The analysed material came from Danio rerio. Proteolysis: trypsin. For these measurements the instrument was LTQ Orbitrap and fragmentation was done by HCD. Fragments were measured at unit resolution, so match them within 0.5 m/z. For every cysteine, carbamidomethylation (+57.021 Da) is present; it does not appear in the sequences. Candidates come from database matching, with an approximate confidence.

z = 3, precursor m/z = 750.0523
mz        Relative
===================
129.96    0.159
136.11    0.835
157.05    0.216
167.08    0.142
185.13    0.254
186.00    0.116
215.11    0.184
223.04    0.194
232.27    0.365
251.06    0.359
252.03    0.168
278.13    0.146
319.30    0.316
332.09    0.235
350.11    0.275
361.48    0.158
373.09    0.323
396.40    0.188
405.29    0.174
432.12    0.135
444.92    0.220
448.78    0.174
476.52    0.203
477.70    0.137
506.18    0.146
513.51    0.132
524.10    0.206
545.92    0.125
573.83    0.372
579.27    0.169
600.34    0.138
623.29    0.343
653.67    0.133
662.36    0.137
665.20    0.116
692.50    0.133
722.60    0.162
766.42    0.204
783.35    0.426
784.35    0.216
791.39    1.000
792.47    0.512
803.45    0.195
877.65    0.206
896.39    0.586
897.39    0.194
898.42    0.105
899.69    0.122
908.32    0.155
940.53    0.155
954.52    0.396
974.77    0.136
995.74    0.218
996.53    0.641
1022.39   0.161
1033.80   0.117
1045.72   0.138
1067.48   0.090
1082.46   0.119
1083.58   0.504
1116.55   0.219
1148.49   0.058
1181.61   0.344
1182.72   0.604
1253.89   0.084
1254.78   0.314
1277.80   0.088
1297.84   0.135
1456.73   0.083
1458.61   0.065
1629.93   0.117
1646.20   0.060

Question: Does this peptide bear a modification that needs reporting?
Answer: No.

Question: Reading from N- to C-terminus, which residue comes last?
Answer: It is arginine (R).

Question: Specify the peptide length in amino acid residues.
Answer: Residues: 19.

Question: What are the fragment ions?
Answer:
232.27 y2
524.10 y4
623.29 y5
783.35 y6
896.39 y7
448.78 y7++
1082.46 y9
1181.61 y10
251.06 b2
350.11 b3
662.36 b6
791.39 b7
396.40 b7++
954.52 b8
1067.48 b9
157.05 y1-H2O
215.11 y2-NH3
506.18 y4-H2O
1148.49 b10-H2O
136.11 imm(Y)
784.35 y6 M+1
792.47 b7 M+1
897.39 y7 M+1

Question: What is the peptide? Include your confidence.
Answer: HLVPNTEYLVSVICVYEGR - very high, 99%

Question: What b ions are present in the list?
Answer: b2, b3, b6, b7, b8 and b9.

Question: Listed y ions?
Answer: y2, y4, y5, y6, y7, y9 and y10.

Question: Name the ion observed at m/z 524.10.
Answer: m/z 524.10 = y4; the last 4 residues (YEGR), charge 1+.